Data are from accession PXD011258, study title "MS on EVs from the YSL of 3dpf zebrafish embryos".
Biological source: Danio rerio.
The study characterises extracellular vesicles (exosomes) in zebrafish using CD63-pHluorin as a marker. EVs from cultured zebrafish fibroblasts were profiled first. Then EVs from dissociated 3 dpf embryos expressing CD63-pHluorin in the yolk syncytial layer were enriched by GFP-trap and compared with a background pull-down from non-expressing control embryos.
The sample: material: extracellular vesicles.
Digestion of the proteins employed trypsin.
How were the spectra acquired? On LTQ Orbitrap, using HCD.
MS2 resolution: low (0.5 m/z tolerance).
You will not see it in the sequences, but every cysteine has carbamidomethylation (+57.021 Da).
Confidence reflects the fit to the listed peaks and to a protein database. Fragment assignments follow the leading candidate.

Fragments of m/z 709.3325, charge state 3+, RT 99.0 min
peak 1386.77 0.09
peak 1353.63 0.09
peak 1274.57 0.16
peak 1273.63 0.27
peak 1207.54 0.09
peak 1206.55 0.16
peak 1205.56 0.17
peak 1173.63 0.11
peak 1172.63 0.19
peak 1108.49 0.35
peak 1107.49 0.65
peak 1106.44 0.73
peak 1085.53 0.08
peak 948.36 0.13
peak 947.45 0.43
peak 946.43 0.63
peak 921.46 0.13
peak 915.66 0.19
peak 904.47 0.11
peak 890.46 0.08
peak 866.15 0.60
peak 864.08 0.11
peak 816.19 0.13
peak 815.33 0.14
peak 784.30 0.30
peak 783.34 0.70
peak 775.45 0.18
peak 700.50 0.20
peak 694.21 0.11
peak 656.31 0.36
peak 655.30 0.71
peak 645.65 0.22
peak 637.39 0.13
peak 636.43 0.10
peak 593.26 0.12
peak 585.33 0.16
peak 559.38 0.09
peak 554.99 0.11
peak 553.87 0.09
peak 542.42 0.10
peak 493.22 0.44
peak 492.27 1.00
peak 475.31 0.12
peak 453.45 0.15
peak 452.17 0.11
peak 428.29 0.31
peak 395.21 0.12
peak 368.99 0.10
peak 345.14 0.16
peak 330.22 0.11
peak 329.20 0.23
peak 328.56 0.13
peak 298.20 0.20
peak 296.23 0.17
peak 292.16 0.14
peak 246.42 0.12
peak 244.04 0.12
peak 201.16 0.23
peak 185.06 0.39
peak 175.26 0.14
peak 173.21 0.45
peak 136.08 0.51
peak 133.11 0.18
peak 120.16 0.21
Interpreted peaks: 120.16 [F immonium], 136.08 [Y immonium], 173.21 [a2], 175.26 [y1], 201.16 [b2], 329.20 [b3], 395.21 [y3], 428.29 [b4], 492.27 [y4], 493.22 [y4 13C], 553.87 [y8++], 559.38 [b5], 637.39 [y5-H2O], 655.30 [y5], 656.31 [y5 13C], 775.45 [y13-H2O++], 783.34 [y6], 784.30 [y6 13C], 866.15 [b15++], 890.46 [y15-H2O++], 904.47 [b9-NH3], 921.46 [b9], 946.43 [y7], 947.45 [y7 13C], 1106.44 [y8], 1107.49 [y8 13C], 1205.56 [y9], 1206.55 [y9 13C]
Ranked matches:
1. SIQVMSGAFVCYQYPGYR (confidence 99%)
PTMs: only the fixed ones
Calculated mass: 2124.9761 Da
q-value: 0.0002
From protein: Crystallin, beta A1b (cryba1b, Q6DGY4)
Protein positions: 143-160
Taxon: Danio rerio
Order not fixed by the main ion series: S1-I2, S6-F9, G16-Y17